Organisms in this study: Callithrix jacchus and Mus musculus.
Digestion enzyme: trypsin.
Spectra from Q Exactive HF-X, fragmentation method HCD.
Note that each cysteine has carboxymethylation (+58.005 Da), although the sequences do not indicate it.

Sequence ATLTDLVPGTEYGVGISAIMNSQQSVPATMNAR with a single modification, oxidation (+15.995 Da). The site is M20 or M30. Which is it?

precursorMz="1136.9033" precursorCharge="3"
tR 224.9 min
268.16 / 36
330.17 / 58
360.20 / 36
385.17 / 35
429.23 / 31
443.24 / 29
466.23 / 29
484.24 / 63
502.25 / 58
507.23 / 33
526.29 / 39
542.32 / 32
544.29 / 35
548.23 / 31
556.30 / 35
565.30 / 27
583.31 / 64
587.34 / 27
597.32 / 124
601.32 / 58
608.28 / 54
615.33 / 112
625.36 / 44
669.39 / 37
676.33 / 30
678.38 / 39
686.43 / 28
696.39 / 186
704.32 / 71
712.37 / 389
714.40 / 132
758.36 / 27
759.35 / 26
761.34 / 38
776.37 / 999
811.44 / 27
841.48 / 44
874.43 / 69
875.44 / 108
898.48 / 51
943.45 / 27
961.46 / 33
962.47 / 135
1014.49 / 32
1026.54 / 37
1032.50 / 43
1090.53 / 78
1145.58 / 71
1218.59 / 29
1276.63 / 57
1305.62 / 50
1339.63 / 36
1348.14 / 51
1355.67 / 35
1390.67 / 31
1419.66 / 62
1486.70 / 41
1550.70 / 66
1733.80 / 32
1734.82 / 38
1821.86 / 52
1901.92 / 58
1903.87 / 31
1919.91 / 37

M30 fits y7 at 776.37, y8 at 875.44 and y9 at 962.47; the alternative, M20, fails to. The modification lies on M30, hence ATLTDLVPGTEYGVGISAIMNSQQSVPATM[Oxidation]NAR.

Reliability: 99%
Peak labels: 268.16 [b3-H2O], 330.17 [LTD internal], 360.20 [y3], 385.17 [PGTE internal], 429.23 [TDLV internal], 484.24 [b5-H2O], 502.25 [b5], 507.23 [y4], 548.23 [PGTEY internal], 587.34 [a6], 597.32 [b6-H2O], 608.28 [y5], 615.33 [b6], 696.39 [b7-H2O], 712.37 [y7-CH4SO], 714.40 [b7], 758.36 [y7-H2O], 759.35 [y7-NH3], 776.37 [y7], 811.44 [y8-CH4SO], 875.44 [y8], 898.48 [y9-CH4SO], 962.47 [y9], 1026.54 [y10-CH4SO], 1090.53 [y10], 1218.59 [y11], 1305.62 [y12], 1339.63 [y26-NH3 2+], 1348.14 [y26 2+], 1355.67 [y13-CH4SO], 1419.66 [y13], 1486.70 [y14-CH4SO], 1550.70 [y14], 1734.82 [y16], 1821.86 [y17]